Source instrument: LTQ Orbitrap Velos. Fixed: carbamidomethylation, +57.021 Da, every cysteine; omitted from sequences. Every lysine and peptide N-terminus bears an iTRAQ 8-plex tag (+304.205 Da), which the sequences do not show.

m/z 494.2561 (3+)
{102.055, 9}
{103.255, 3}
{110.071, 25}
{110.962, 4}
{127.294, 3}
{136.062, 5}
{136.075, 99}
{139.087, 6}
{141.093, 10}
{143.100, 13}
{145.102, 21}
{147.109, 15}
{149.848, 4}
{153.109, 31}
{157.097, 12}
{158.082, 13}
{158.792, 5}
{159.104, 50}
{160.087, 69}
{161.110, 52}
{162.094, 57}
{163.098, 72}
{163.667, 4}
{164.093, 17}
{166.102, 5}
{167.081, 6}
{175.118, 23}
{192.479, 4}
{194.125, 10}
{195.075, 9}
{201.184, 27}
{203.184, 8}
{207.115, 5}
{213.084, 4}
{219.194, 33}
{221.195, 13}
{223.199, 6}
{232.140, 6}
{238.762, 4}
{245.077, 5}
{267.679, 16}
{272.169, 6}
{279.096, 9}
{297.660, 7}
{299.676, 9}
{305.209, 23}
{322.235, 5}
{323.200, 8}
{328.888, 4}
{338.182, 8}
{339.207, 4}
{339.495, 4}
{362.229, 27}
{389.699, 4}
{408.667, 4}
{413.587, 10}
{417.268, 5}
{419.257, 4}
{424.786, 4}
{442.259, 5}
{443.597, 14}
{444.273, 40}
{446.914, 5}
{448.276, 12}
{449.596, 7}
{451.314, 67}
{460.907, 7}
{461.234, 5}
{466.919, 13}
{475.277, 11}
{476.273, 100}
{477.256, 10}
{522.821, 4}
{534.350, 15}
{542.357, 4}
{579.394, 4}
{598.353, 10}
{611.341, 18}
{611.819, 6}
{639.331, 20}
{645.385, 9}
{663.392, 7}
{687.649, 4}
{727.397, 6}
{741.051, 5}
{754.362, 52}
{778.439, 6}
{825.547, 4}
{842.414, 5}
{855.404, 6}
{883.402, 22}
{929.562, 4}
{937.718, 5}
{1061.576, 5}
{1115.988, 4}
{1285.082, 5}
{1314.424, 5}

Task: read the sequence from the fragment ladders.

Precursor (3+) at m/z 494.2561: neutral mass 1479.746 Da.

Reading the y ions from the C-terminus, with water plus a proton (19.018) as the start:
y1 451.314: +432.296 = K(+304.21)
y2 598.353: +147.039 = M(+15.99)
y3 727.397: +129.044 = E
y4 842.414: +115.017 = D
Gap from the last y ion to MH+: 638.34 = a gap, left open

Starting from a proton (1.007), the b series reads from the N-terminus:
b1 362.229: +361.222 = G with the terminal +304.21
b2 476.273: +114.044 = N
b3 639.331: +163.058 = Y
b4 754.362: +115.031 = D
b5 883.402: +129.040 = E
Remaining mass between the last b ion and MH+ - H2O: 579.34 = a mass that would fit K(+304.21) + M(+15.99)

matched_peptide = GNYDEM(ox)K; calculated_mass = 1479.749 Da.

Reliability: near certain, 99%
Annotation: imm(E) = 102.06, imm(Y) = 136.08, y2-CH4SO++ = 267.68, y2++ = 299.68, whole tag = 305.21, b1 = 362.23, a2 = 448.28, y1 = 451.31, b2 = 476.27, y2-CH4SO = 534.35, y2 = 598.35, a3 = 611.34, b3 = 639.33, y3-CH4SO = 663.39, y3 = 727.40, b4 = 754.36, y4 = 842.41, a5 = 855.40, b5 = 883.40